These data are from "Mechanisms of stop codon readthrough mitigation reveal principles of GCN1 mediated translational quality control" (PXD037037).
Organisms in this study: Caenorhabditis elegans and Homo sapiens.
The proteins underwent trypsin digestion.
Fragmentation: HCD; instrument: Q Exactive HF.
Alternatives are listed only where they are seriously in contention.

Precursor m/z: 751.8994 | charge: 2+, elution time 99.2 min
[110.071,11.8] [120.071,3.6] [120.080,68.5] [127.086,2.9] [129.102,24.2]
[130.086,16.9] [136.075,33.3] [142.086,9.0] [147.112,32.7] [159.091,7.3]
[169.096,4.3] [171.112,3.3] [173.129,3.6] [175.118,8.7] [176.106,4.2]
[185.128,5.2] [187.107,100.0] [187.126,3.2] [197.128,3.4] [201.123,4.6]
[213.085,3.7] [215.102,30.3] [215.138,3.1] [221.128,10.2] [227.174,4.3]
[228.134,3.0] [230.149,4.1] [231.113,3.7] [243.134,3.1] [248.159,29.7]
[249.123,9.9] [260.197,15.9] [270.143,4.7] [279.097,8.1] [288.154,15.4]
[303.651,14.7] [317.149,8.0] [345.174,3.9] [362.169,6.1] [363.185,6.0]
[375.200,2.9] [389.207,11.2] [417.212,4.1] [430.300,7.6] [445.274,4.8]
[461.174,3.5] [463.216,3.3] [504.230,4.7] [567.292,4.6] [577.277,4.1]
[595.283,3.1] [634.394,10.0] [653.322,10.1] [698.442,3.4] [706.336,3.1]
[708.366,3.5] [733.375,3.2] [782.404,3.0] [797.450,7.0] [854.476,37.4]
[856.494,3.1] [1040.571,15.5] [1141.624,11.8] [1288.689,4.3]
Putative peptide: DVFTK(cm)GYGFGLIK
Probability: 75%
Alternatives: none of these (confidence 25%)
Neutral mass: 1501.784 Da
Ion assignments: 120.08 (imm F), 129.10 (y1-H2O), 130.09 (y1-NH3), 136.08 (imm Y), 147.11 (y1), 171.11 (internal GL), 187.11 (a2), 215.10 (b2), 221.13 (internal FT-CO), 227.17 (internal LI), 231.11 (internal FT-H2O), 249.12 (internal FT), 260.20 (y2), 270.14 (internal TK(cm)-H2O), 288.15 (internal TK(cm)), 345.17 (internal TK(cm)G), 362.17 (b3), 375.20 (internal GFGL), 430.30 (y4), 463.22 (b4), 634.39 (y6), 706.34 (b6), 797.45 (y7), 854.48 (y8), 1040.57 (y9), 1141.62 (y10), 1288.69 (y11)